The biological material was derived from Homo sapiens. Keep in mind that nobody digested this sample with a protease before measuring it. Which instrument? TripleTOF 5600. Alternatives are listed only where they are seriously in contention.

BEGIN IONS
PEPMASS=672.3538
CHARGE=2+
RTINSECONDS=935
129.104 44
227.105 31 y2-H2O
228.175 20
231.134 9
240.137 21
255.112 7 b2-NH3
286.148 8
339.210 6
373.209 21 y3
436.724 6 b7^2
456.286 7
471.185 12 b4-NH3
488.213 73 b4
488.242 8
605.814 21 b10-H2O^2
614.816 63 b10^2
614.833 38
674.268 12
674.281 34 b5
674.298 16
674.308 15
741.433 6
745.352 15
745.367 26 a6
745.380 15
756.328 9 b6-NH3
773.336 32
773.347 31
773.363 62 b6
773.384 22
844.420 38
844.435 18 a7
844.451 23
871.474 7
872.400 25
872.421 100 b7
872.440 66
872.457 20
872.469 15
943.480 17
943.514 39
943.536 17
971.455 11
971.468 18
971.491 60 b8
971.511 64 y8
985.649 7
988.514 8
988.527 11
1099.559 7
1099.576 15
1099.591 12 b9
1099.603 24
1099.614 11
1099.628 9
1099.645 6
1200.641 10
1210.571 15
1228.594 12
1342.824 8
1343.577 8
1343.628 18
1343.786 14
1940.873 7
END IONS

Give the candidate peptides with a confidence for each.
RDTDWVVVKEP
Probability: 99%